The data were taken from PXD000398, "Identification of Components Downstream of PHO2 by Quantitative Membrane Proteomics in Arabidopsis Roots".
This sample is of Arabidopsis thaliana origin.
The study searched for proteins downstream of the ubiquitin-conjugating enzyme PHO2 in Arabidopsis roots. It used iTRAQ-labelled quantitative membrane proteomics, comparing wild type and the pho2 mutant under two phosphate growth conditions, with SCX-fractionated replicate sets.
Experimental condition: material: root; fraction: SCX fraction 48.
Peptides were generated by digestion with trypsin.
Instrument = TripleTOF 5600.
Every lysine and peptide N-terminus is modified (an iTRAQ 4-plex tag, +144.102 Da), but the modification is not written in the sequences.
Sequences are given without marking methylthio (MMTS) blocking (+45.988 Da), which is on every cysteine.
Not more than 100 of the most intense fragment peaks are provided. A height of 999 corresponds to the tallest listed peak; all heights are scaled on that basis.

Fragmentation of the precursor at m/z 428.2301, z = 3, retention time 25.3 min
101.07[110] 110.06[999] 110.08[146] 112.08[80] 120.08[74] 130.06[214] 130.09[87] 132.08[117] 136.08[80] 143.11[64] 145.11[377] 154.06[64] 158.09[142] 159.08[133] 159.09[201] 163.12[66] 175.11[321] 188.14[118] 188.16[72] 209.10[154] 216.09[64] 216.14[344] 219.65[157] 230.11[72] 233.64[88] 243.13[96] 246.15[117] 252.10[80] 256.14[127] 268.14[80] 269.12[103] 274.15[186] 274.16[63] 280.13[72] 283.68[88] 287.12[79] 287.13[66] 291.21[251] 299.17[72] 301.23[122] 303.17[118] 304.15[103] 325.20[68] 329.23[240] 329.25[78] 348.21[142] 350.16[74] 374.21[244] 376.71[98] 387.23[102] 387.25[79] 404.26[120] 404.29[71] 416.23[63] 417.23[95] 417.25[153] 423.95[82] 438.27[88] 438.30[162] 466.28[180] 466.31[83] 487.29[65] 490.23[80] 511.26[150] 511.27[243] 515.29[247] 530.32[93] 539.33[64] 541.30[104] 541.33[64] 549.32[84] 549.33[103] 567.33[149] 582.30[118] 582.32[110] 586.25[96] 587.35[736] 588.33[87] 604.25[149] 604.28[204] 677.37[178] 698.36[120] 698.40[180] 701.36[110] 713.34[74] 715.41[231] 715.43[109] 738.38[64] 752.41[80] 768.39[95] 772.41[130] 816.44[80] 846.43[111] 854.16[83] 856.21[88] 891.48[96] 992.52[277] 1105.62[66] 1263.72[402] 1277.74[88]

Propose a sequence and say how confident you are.
ELQWAHAQR, high

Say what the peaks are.
m/z 101.07: imm Q
m/z 145.11: cleaved tag
m/z 159.09: imm W
m/z 246.15: a1
m/z 256.14: y4^2
m/z 274.15: b1
m/z 303.17: y2
m/z 374.21: y3
m/z 387.23: b2
m/z 487.29: a3
m/z 511.27: y4
m/z 515.29: b3
m/z 582.30: y5
m/z 701.36: b4
m/z 768.39: y6
m/z 772.41: b5
m/z 992.52: y8-NH3

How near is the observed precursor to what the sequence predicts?
-1.2 ppm, based on a calculated m/z of 428.2306.

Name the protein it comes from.
ATPase 4, plasma membrane-type (AHA4, Q9SU58), residues 884 to 892 (other genes whose proteins hold it: 1).